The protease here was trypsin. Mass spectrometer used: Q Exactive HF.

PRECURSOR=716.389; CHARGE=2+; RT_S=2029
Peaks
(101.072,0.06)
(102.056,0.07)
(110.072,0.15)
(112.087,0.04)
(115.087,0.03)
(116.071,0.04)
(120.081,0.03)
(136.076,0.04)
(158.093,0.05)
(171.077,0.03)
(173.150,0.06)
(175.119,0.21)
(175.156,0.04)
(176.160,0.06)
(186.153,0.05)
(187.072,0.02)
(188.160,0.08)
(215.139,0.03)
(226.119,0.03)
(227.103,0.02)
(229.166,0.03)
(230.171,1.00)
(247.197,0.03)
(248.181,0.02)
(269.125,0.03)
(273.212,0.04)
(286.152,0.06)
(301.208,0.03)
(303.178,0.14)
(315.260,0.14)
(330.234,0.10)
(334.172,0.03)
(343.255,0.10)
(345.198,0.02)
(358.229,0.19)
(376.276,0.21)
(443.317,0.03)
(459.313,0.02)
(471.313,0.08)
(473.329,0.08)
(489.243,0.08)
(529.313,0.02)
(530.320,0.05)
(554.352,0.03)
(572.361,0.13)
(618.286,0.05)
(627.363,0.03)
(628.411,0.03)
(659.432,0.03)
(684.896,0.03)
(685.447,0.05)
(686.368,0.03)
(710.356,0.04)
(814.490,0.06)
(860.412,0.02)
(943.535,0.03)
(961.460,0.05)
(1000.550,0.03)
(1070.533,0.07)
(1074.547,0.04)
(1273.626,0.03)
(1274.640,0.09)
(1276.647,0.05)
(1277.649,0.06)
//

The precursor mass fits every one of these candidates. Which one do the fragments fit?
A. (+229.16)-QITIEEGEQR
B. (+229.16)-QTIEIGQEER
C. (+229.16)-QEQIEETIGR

Which one? A, (+229.16)-QITIEEGEQR.

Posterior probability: 0.99
Peak assignments: 101.072: immonium Q; 102.056: immonium E; 112.087: immonium R-NH3; 158.093: y1-NH3; 175.119: y1; 230.171: cleaved tag; 286.152: y2-NH3; 303.178: y2; 330.234: a1; 358.229: b1; 443.317: a2; 471.313: b2; 489.243: y4; 554.352: b3-H2O; 572.361: b3; 618.286: y5; 685.447: b4; 814.490: b5; 860.412: y7; 943.535: b6; 961.460: y8; 1000.550: b7; 1074.547: y9